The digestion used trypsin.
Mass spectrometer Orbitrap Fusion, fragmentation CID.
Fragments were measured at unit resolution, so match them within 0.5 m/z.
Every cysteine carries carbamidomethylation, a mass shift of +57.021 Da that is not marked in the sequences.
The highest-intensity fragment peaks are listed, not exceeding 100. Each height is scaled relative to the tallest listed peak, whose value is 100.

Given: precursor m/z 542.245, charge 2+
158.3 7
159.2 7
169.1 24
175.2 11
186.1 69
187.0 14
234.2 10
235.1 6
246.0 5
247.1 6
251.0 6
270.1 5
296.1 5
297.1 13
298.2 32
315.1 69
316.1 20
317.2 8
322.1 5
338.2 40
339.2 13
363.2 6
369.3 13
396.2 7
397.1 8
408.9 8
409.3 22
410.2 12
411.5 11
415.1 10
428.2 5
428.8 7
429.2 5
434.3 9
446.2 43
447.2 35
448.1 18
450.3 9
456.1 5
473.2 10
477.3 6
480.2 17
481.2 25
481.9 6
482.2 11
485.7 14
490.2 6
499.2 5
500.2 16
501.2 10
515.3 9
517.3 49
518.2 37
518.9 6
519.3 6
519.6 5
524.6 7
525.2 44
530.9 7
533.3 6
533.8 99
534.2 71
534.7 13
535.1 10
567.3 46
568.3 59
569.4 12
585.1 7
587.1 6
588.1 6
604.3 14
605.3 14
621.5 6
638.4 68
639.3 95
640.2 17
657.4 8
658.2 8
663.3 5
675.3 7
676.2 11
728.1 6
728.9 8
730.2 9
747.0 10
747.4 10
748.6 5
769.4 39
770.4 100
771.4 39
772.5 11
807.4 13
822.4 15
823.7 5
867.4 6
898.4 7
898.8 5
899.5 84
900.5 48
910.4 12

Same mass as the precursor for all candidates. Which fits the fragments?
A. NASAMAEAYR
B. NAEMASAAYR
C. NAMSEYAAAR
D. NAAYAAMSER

Pick B, NAEMASAAYR. Matched b and y ions: 6 for A, 14 for B, 6 for C and 4 for D.

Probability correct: 99%
Annotation:
| m/z | ion |
|---|---|
| 169.1 | b(2)-NH3 |
| 175.2 | y(1) |
| 186.1 | b(2) |
| 297.1 | b(3)-H2O |
| 298.2 | b(3)-NH3 |
| 315.1 | b(3) |
| 338.2 | y(2) |
| 409.3 | y(3) |
| 428.2 | b(4)-H2O |
| 446.2 | b(4) |
| 480.2 | y(4) |
| 499.2 | b(5)-H2O |
| 500.2 | b(5)-NH3 |
| 517.3 | b(5) |
| 533.3 | prec-H2O²⁺ |
| 534.2 | prec-NH3²⁺ |
| 567.3 | y(5) |
| 604.3 | b(6) |
| 638.4 | y(6) |
| 675.3 | b(7) |
| 769.4 | y(7) |
| 898.4 | y(8) |